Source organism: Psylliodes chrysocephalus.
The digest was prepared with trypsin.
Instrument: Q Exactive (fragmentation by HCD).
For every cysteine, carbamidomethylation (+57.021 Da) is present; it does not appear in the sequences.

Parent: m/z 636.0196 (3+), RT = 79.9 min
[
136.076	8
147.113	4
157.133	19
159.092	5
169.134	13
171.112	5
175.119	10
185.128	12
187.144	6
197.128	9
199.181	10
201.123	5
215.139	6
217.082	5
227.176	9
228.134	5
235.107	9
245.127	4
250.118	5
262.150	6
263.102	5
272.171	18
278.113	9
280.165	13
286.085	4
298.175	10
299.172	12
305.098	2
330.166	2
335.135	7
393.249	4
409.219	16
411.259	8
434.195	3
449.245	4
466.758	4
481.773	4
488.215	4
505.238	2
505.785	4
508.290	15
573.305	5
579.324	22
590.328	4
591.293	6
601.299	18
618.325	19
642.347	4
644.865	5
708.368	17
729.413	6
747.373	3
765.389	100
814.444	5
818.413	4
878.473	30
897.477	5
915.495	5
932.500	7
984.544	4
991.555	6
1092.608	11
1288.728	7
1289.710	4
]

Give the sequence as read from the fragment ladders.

Precursor neutral mass is 1905.037 Da (m/z 636.0196, charge state 3+).

y ions in order from the C-terminus, measured from water plus a proton (19.018):
y1 175.119: +156.101 = R
y2 262.150: +87.031 = S
y3 409.219: +147.069 = F
y4 508.290: +99.071 = V
y5 579.324: +71.034 = A
y6 708.368: +129.044 = E
y7 765.389: +57.021 = G
y8 878.473: +113.084 = L/I
y9 991.555: +113.082 = L/I
y10 1092.608: +101.053 = T
y12 1288.728: +196.120 = a gap that fits P + V (order open)
From the last y ion to the intact peptide (MH+): 617.32 = a gap (residues unknown)

b series read N-terminus first; origin at a proton (1.007):
b2 185.128: +184.121 = a gap that fits A + L/I (order open)
b3 299.172: +114.044 = N
b(n) 618.325: +319.153 = a gap that fits R + Y (order open)
b(n) 814.444: +196.119 = a gap that fits P + V (order open)
b(n) 915.495: +101.051 = T

Result: <gap 184.121>N<gap 319.153><gap 196.119>TLLGEAVFSR, incomplete where a mass is shown. I and L are not distinguished.

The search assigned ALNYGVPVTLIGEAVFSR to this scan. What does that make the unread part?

184.121: AL, 184.121 by calculation
319.153: YGV, 319.153 by calculation
196.119: PV, 196.121 by calculation
Total: 1905.036 Da calculated, 1905.037 Da from the precursor.

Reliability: very high
Annotation: y1 175.119, y2 262.150, y3 409.219, y4 508.290, y5 579.324, y6 708.368, y7 765.389, y8 878.473, y9 991.555, y10 1092.608, y12 1288.728, y12(2+) 644.865, b2 185.128, b3 299.172, b6 618.325, b8 814.444, b9 915.495, y2-NH3 245.127, y7-H2O 747.373, b6-NH3 601.299, b9-H2O 897.477, a2 157.133, a6 590.328, VP-CO internal 169.134, IG internal 171.112, TL-CO internal 187.144, VP internal 197.128, LI-CO internal 199.181, VT internal 201.123, TL internal 215.139, LI internal 227.176, LN internal 228.134, FS internal 235.107, NY-CO internal 250.118, NY internal 278.113, PVT-H2O internal 280.165, PVT internal 298.175, NYG internal 335.135, PVTL internal 411.259, Y immonium 136.076